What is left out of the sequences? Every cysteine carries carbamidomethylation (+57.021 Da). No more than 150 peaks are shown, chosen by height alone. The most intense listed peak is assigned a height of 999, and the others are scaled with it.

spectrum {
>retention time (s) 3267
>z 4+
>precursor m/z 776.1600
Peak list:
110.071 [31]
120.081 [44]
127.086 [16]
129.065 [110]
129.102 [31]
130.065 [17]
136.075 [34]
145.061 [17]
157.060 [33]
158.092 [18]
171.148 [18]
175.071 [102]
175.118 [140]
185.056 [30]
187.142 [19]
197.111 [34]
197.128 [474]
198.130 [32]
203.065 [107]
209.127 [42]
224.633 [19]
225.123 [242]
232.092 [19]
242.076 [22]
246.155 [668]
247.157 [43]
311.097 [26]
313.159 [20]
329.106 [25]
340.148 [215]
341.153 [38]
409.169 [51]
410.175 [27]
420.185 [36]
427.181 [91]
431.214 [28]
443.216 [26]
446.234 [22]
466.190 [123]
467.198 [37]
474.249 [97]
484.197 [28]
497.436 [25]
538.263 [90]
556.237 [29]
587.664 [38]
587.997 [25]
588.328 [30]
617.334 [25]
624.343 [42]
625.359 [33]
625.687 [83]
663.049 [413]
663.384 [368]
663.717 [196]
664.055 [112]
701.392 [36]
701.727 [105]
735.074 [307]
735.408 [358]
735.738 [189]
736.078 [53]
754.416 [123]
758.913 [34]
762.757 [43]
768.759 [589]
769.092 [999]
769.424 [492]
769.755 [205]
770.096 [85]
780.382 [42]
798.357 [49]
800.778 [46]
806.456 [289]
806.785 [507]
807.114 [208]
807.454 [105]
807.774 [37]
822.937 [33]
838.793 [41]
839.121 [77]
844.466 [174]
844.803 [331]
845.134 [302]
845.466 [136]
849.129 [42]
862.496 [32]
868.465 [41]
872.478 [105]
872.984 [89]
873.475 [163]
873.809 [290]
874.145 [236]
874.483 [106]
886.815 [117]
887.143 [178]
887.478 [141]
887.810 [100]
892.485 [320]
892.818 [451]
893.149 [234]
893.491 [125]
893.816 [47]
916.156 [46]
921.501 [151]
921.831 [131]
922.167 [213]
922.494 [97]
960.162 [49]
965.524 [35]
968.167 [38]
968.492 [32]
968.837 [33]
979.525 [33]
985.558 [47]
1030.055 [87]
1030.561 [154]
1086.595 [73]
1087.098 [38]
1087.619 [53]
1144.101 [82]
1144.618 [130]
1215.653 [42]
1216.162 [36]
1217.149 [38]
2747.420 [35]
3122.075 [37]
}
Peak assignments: 175.118 = y(1) +R | 246.155 = y(2) +A | 538.263 = y(4) +YE | 780.382 = y(6) +LE | 587.664 = y(14)^3+ | 625.359 = y(15)^3+ +I | 663.049 = y(16)^3+ +L | 701.392 = y(17)^3+ +D | 735.074 = y(18)^3+ +T | 768.759 = y(19)^3+ +T | 806.456 = y(20)^3+ +L | 844.466 = y(21)^3+ +N | 873.475 = y(22)^3+ +S | 892.485 = y(23)^3+ +G | 921.501 = y(24)^3+ +S | 225.123 = b(2) +[Gln->pyro-Glu]-QI | 340.148 = b(3) +D | 427.181 = b(4) +S | 484.197 = b(5) +G | 798.357 = b(8) +SNL | 158.092 = y(1)-NH3 | 758.913 = y(12)-NH3^2+ | 822.937 = y(13)-NH3^2+ | 872.478 = y(14)-NH3^2+ | 985.558 = y(16)-NH3^2+ | 409.169 = b(4)-H2O | 466.190 = b(5)-H2O | 197.128 = a(2) | 145.061 = internal-SG | 175.071 = internal-DS-CO | 185.056 = internal-DS-H2O | 203.065 = internal-DS | 232.092 = internal-SGS | 431.214 = internal-LTTD | 136.075 = immonium Y | 198.130 = a(2) 13C | 247.157 = y(2) 13C | 341.153 = b(3) 13C | 410.175 = b(4)-H2O 13C | 587.997 = y(14)^3+ 13C | 588.328 = y(14)^3+ 13C2 | 663.384 = y(16)^3+ 13C | 663.717 = y(16)^3+ 13C2 | 664.055 = y(16)^3+ 13C3 | 735.408 = y(18)^3+ 13C | 735.738 = y(18)^3+ 13C2 | 736.078 = y(18)^3+ 13C3 | 769.092 = y(19)^3+ 13C | 769.424 = y(19)^3+ 13C2 | 769.755 = y(19)^3+ 13C3 | 806.785 = y(20)^3+ 13C | 807.114 = y(20)^3+ 13C2 | 807.454 = y(20)^3+ 13C3 | 844.803 = y(21)^3+ 13C | 845.134 = y(21)^3+ 13C2 | 845.466 = y(21)^3+ 13C3 | 872.984 = y(14)-NH3^2+ 13C | 873.809 = y(22)^3+ 13C | 874.145 = y(22)^3+ 13C2 | 874.483 = y(22)^3+ 13C3 | 892.818 = y(23)^3+ 13C | 893.149 = y(23)^3+ 13C2 | 893.491 = y(23)^3+ 13C3 | 921.831 = y(24)^3+ 13C | 922.167 = y(24)^3+ 13C2 | 922.494 = y(24)^3+ 13C3
Putative IDs: {"[Gln->pyro-Glu]-QIDSGSNLTTDLIVQRIITNRLEYEAR": "99%"}
Mods: cyclisation to pyroglutamate on the N-terminus
Formula: C133H221N39O46
Error: -1.4 ppm
Cleavages seen: 16 of 26
Organism: Homo sapiens
Measured neutral mass: 3100.611 Da
Residues whose order the peaks leave open: Q1-I2, V14-R21, L22-E23, Y24-E25

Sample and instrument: Sample: Homo sapiens. Digestion of the proteins employed trypsin. Which fragmentation method? HCD.